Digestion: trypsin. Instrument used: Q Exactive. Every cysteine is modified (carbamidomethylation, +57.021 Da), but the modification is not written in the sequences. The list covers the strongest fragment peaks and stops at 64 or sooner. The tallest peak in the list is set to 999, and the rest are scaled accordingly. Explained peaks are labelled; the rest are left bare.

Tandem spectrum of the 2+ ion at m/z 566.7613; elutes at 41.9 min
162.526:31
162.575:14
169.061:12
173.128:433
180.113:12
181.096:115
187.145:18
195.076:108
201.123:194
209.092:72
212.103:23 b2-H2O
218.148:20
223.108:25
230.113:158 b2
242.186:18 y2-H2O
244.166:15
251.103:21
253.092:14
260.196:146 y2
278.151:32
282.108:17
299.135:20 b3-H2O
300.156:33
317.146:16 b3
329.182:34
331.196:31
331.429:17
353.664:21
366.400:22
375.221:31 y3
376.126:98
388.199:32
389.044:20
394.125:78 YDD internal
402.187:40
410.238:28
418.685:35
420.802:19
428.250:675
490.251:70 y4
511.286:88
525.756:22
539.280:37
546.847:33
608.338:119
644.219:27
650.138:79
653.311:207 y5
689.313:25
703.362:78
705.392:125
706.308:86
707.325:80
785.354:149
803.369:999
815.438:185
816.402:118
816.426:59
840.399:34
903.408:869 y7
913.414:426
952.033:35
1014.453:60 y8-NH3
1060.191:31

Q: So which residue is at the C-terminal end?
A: Lysine [K].

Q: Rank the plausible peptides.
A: TQSYYDDLK
Reliability: 0.99

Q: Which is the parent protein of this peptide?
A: Amino acid transporter (slc1a2b, A0A6P6MFC6, Carassius auratus), residues 503 to 511.

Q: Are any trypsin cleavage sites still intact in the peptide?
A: No site was missed.